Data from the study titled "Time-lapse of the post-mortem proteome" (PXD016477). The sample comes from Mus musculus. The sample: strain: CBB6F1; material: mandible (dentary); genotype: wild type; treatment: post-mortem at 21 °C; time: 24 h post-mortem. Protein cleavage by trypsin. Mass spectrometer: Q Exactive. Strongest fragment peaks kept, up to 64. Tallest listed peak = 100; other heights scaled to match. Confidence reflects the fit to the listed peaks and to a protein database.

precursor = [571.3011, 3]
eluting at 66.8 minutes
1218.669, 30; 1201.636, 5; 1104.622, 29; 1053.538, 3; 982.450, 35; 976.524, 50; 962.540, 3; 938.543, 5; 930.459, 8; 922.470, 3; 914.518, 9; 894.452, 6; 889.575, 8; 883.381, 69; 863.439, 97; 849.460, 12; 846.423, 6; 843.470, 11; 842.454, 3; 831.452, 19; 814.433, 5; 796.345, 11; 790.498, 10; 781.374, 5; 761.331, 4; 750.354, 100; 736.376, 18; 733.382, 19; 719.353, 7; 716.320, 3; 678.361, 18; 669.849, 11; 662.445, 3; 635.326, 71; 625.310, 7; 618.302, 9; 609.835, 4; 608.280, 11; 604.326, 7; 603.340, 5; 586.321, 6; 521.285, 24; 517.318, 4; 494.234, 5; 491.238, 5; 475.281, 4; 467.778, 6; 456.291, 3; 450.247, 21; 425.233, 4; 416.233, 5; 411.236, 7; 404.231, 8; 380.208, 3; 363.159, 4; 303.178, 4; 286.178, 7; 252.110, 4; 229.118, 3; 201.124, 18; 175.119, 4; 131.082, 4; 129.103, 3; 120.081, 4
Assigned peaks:
175.12,y1+
303.18,y2+
450.25,y3+
521.29,y4+
635.33,y5+
750.35,y6+
863.44,y7+
976.52,y8+
1104.62,y9+
1218.67,y10+
609.84,y10++
678.36,y11++
229.12,b2+
494.23,b4+
608.28,b5+
736.38,b6+
849.46,b7+
425.23,b7++
962.54,b8+
618.30,y5-NH3+
1201.64,y10-NH3+
669.85,y11-NH3++
733.38,y12-H2O++
719.35,b6-NH3+
831.45,b7-H2O+
416.23,b7-H2O++
201.12,a2+
252.11,int HN
380.21,int HNK
120.08,immonium F
Suggested sequence: DLQHNKLLDNAFQR (99%)
Modifications: none
Error: +0.8 ppm
Share of listed intensity explained: 68%
Bonds covered: 12 of 13
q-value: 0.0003
Organism: Mus musculus
Neutral mass: 1710.881 Da
Order not shown by the fragments: D1-L2